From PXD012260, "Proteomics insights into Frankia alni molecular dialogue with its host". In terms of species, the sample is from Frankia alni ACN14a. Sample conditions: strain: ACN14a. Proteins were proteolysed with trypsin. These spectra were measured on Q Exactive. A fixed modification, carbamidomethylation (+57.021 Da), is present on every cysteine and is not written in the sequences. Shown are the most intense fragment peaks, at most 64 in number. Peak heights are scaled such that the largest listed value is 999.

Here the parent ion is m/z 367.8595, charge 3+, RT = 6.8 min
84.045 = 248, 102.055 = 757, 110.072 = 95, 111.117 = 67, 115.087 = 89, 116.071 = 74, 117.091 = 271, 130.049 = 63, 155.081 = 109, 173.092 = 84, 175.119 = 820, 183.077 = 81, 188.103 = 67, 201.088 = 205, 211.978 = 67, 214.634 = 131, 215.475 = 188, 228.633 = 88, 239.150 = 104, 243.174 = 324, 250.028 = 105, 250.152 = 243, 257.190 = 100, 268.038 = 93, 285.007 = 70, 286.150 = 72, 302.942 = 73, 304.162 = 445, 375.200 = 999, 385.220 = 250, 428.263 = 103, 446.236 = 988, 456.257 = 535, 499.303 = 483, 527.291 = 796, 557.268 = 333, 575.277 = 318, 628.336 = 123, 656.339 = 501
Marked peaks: 175.12 -> y1 +R; 304.16 -> y2 +E; 375.20 -> y3 +A; 188.10 -> y3²⁺; 446.24 -> y4 +A; 575.28 -> y5 +E; 385.22 -> b3 +VRE; 456.26 -> b4 +A; 228.63 -> b4²⁺; 527.29 -> b5 +A; 656.34 -> b6 +E; 286.15 -> y2-H2O; 557.27 -> y5-H2O; 239.15 -> b2-NH3; 428.26 -> a4; 173.09 -> internal-EA-CO; 183.08 -> internal-EA-H2O; 201.09 -> internal-EA; 84.05 -> E-H2O immonium; 102.06 -> E immonium
Match: VREAAEAAER (prob. 0.99)
Mods: none
Monoisotopic mass: 1100.5574 Da
Explained intensity: 74%
Bond coverage: 7 of 9
Protein's organism: Frankia alni
Neutral mass: 1100.557 Da